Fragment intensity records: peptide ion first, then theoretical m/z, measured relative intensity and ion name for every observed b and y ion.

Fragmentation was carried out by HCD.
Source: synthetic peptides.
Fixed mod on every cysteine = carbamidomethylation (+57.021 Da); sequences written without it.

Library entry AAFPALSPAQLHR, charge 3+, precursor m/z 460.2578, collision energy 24
143.081 70 "b(2)"
175.119 20 "y(1)"
290.150 80 "b(3)"
312.178 30 "y(2)"
361.209 100 "y(6)++"
404.725 80 "y(7)++"
425.262 50 "y(3)"
461.267 80 "y(8)++"
496.785 120 "y(9)++"
545.312 999 "y(10)++"
553.320 30 "y(4)"
618.846 150 "y(11)++"
624.358 20 "y(5)"
721.410 180 "y(6)"
808.442 110 "y(7)"
921.526 50 "y(8)"
992.564 20 "y(9)"

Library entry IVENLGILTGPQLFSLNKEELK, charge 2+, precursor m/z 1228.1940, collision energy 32
147.113 72 "y(1)"
213.160 421 "b(2)"
260.197 193 "y(2)"
342.202 217 "b(3)"
389.239 108 "y(3)"
456.245 662 "b(4)"
518.282 217 "y(4)"
569.329 397 "b(5)"
626.351 662 "b(6)"
646.377 241 "y(5)"
723.404 265 "y(12)++"
739.435 421 "b(7)"
751.914 108 "y(13)++"
760.420 433 "y(6)"
802.438 108 "y(14)++"
852.519 120 "b(8)"
858.980 156 "y(15)++"
873.504 241 "y(7)"
915.522 60 "y(16)++"
944.033 156 "y(17)++"
953.567 60 "b(9)"
960.536 493 "y(8)"
1000.575 84 "y(18)++"
1057.596 156 "y(19)++"
1107.604 433 "y(9)"
1122.118 120 "y(20)++"
1220.688 253 "y(10)"
1348.747 36 "y(11)"
1445.800 638 "y(12)"
1502.821 999 "y(13)"
1603.869 879 "y(14)"
1716.953 662 "y(15)"
1830.037 108 "y(16)"
1887.059 337 "y(17)"

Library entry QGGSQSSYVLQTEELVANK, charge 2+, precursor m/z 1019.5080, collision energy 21
261.156 237 "y(2)"
330.141 105 "b(4)"
332.193 999 "y(3)"
431.261 342 "y(4)"
516.272 131 "y(9)++"
544.345 184 "y(5)"
795.327 184 "b(8)"
802.430 342 "y(7)"
894.395 184 "b(9)"
903.478 447 "y(8)"
1007.479 184 "b(10)"
1031.537 631 "y(9)"
1135.538 158 "b(11)"
1144.621 762 "y(10)"
1406.753 315 "y(12)"
1493.785 210 "y(13)"
1580.817 315 "y(14)"
1706.823 184 "b(16)"
1708.875 131 "y(15)"

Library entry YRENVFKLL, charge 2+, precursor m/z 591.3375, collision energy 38
132.102 60 "y(1)"
245.186 190 "y(2)"
282.132 20 "b(4)++"
320.172 100 "b(2)"
331.666 10 "b(5)++"
373.281 60 "y(3)"
449.214 60 "b(3)"
525.790 480 "b(8)++"
563.257 589 "b(4)"
662.326 889 "b(5)"
809.394 999 "b(6)"
937.489 679 "b(7)"

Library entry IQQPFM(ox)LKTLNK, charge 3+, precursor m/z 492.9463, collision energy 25
147.113 26 "y(1)"
242.150 428 "b(2)"
261.156 26 "y(2)"
370.208 91 "b(3)"
432.255 26 "y(7)++"
475.287 39 "y(4)"
505.789 52 "y(8)++"
554.315 999 "y(9)++"
603.382 26 "y(5)"
618.344 493 "y(10)++"
682.374 182 "y(11)++"
716.466 26 "y(6)"
863.502 13 "y(7)"
1107.623 39 "y(9)"

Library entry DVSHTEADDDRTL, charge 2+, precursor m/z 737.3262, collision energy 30
215.103 126 "b(2)"
233.150 46 "y(2)"
302.135 34 "b(3)"
389.251 230 "y(3)"
439.194 287 "b(4)"
504.278 505 "y(4)"
540.241 230 "b(5)"
586.763 528 "y(10)++"
619.305 241 "y(5)"
630.279 804 "y(11)++"
669.284 138 "b(6)"
671.779 92 "b(12)++"
679.813 195 "y(12)++"
734.332 184 "y(6)"
740.321 69 "b(7)"
805.369 356 "y(7)"
855.348 115 "b(8)"
934.411 551 "y(8)"
970.375 161 "b(9)"
1035.459 999 "y(9)"
1085.402 46 "b(10)"
1172.518 115 "y(10)"
1259.550 126 "y(11)"

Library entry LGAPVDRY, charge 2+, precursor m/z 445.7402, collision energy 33
171.113 849 "b(2)"
242.150 70 "b(3)"
325.169 699 "y(5)++"
338.182 200 "y(2)"
360.687 20 "y(6)++"
453.209 230 "y(3)"
552.278 390 "y(4)"
649.330 999 "y(5)"
720.367 140 "y(6)"
777.389 679 "y(7)"

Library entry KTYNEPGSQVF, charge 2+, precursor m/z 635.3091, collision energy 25
166.086 889 "y(1)"
230.150 370 "b(2)"
265.155 300 "y(2)"
367.179 20 "b(6)++"
393.213 50 "y(3)"
395.690 40 "b(7)++"
439.206 90 "b(8)++"
480.245 150 "y(4)"
503.235 160 "b(9)++"
507.256 70 "b(4)"
537.267 40 "y(5)"
552.770 260 "b(10)++"
634.320 370 "y(6)"
636.299 390 "b(5)"
733.352 40 "b(6)"
763.362 360 "y(7)"
790.373 160 "b(7)"
877.405 260 "y(8)"
1005.464 999 "b(9)"
1040.468 609 "y(9)"
1104.532 270 "b(10)"
1141.516 170 "y(10)"

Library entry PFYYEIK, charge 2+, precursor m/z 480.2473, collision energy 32
147.113 509 "y(1)"
245.128 669 "b(2)"
260.197 829 "y(2)"
389.239 190 "y(3)"
408.192 380 "b(3)"
552.303 420 "y(4)"
571.255 110 "b(4)"
700.298 140 "b(5)"
715.366 909 "y(5)"
862.435 999 "y(6)"

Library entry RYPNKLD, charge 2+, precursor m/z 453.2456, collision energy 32
134.045 20 "y(1)"
247.129 190 "y(2)"
266.137 10 "b(4)++"
320.172 689 "b(2)"
330.185 30 "b(5)++"
375.224 40 "y(3)"
386.727 599 "b(6)++"
417.224 30 "b(3)"
531.267 589 "b(4)"
586.320 20 "y(5)"
659.362 999 "b(5)"

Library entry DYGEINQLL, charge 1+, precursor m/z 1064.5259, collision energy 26
279.098 120 "b(2)"
336.119 110 "b(3)"
373.245 90 "y(3)"
465.162 669 "b(4)"
487.287 280 "y(4)"
578.246 340 "b(5)"
692.289 260 "b(6)"
820.347 999 "b(7)"
933.431 909 "b(8)"

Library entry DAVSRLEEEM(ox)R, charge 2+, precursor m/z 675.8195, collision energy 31
175.119 319 "y(1)"
187.071 203 "b(2)"
286.140 159 "b(3)"
322.154 434 "y(2)"
373.172 43 "b(4)"
451.197 145 "y(3)"
489.737 14 "y(7)++"
529.273 116 "b(5)"
580.240 130 "y(4)"
618.306 999 "y(10)++"
642.357 58 "b(6)"
709.282 72 "y(5)"
771.400 261 "b(7)"
822.366 130 "y(6)"
900.442 348 "b(8)"
1029.485 869 "b(9)"
1176.520 72 "b(10)"

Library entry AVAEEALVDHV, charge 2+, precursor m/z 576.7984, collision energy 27
171.113 549 "b(2)"
242.150 160 "b(3)"
255.145 120 "y(2)"
370.172 180 "y(3)"
371.193 60 "b(4)"
456.227 20 "y(8)++"
469.241 210 "y(4)"
491.746 40 "y(9)++"
500.235 30 "b(5)"
541.280 20 "y(10)++"
571.272 40 "b(6)"
582.325 180 "y(5)"
653.362 290 "y(6)"
684.356 30 "b(7)"
782.404 370 "y(7)"
911.447 290 "y(8)"
982.484 999 "y(9)"
1081.552 20 "y(10)"

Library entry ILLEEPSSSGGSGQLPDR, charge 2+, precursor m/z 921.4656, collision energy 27
175.119 30 "y(1)"
227.175 240 "b(2)"
340.259 80 "b(3)"
387.199 190 "y(3)"
469.302 90 "b(4)"
500.283 50 "y(4)"
598.345 90 "b(5)"
622.797 250 "y(13)++"
685.363 30 "y(6)"
687.318 40 "y(14)++"
751.840 20 "y(15)++"
772.395 20 "y(7)"
808.382 60 "y(16)++"
829.416 30 "y(8)"
864.924 20 "y(17)++"
886.438 100 "y(9)"
973.470 80 "y(10)"
1060.502 60 "y(11)"
1147.534 60 "y(12)"
1244.587 999 "y(13)"
1342.649 10 "b(14)"
1373.629 180 "y(14)"
1455.733 20 "b(15)"
1502.672 120 "y(15)"
1615.756 50 "y(16)"